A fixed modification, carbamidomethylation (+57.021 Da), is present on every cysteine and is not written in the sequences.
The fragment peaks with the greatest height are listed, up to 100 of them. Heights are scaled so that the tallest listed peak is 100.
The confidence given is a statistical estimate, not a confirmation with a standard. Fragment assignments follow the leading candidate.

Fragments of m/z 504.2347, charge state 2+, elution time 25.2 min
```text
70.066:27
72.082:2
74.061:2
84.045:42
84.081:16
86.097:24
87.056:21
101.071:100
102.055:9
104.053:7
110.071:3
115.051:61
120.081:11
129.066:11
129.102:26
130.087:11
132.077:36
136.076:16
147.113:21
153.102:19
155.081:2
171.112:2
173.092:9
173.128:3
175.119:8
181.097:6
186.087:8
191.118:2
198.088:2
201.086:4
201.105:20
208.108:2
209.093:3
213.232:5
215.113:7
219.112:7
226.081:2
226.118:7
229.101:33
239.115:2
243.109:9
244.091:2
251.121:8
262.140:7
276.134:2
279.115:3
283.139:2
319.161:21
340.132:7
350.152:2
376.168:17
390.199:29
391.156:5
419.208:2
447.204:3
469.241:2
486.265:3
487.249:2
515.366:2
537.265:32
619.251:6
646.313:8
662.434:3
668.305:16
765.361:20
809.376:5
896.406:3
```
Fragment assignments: 101.071 [imm Q]; 115.051 [b2]; 84.045 [imm Q-NH3]; 537.265 [y5]; 390.199 [y4]; 70.066 [imm P]; 129.102 [y1-H2O]; 319.161 [y3]; 147.113 [y1]; 87.056 [a2]; 765.361 [y7]; 376.168 [PMF internal]; 668.305 [y6]; 84.081 [imm K-NH3]; 130.087 [y1-NH3]; 120.081 [imm F]; 243.109 [b3]; 262.140 [y2]; 215.113 [a3]; 104.053 [imm M]; 619.251 [PMFAGD internal]; 447.204 [PMFA internal]; 276.134 [FAG internal]; 226.081 [b3-NH3]; 350.152 [MFA internal]; 244.091 [AGD internal]; 283.139 [GQP internal]
Match: GGQPMFAGDK
ID confidence: 99%
Formula: C43H66N12O14S
Backbone bonds with an ion: 8 of 9
Source protein: Glutamine synthetase (HYPDE_34038, N0BEE7)
Residues whose order the peaks leave open: none

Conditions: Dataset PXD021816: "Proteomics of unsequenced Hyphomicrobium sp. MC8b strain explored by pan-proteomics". Sample origin: Hyphomicrobium sp. MC8b. Conditions of this sample: strain: MC8b; material: cells; medium: mineral minimal medium; time: exponential phase; genome: PRJEB40967. The peptides result from digestion with trypsin. The spectra were recorded on Q Exactive HF.